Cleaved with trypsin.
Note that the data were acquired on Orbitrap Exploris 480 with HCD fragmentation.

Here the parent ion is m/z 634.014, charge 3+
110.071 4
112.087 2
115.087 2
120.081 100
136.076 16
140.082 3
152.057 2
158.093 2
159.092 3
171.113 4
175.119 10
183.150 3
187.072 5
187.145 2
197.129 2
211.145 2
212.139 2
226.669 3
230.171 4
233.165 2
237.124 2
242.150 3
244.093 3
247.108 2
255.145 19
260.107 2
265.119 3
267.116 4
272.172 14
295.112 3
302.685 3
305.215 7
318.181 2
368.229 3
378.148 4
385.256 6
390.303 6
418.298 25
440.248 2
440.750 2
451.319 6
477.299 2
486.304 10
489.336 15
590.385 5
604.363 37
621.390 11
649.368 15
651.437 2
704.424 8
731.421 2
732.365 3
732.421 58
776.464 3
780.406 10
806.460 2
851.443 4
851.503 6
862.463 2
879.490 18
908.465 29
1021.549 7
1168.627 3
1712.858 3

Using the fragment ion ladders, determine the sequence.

For the precursor at m/z 634.014 in charge state 3+, the neutral mass is 1899.020 Da.

y ladder from the C-terminus, baseline water + proton = 19.018:
y1 175.119: +156.101 = R
y2 272.172: +97.053 = P
y3 385.256: +113.084 = L/I
y4 486.304: +101.048 = T
y5 649.368: +163.064 = Y
y6 780.406: +131.038 = M
y7 851.443: +71.037 = A
y8 908.465: +57.022 = G
y9 1021.549: +113.084 = L/I
y10 1168.627: +147.078 = F
Going from the last y ion to the whole peptide (MH+): 731.40 = a gap that this step does not resolve

The b series goes from the N-terminus, and its starting value is a proton (1.007):
b1 418.298: +417.291 = L/I with the terminal +304.21
b2 489.336: +71.038 = A
b3 604.363: +115.027 = D
b4 732.421: +128.058 = Q
b5 879.490: +147.069 = F

The peptide matched here is [+304.2071]-IADQFLGAMYTLPR; its mass is calculated as 1899.025 Da. The masses do not tell L from I, so that choice is not read from the ladders.

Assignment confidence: high, 99%
Peak identities:
112.09	imm. R-NH3
120.08	imm. F
136.08	imm. Y
158.09	y1-NH3
171.11	int LG
175.12	y1
183.15	int LP-CO
187.07	int AD
211.15	int LP
237.12	int YT-CO
242.15	int LGA
244.09	int DQ
247.11	int YT-H2O
255.15	y2-NH3
260.11	int GAM
265.12	int YT
267.12	int MY-CO
272.17	y2
295.11	int MY
305.22	intact tag
318.18	int FLG
368.23	y3-NH3
385.26	y3
390.30	a1
418.30	b1
486.30	y4
489.34	b2
604.36	b3
649.37	y5
704.42	a4
732.42	b4
780.41	y6
851.44	y7
862.46	b5-NH3
879.49	b5
908.47	y8
1021.55	y9
1168.63	y10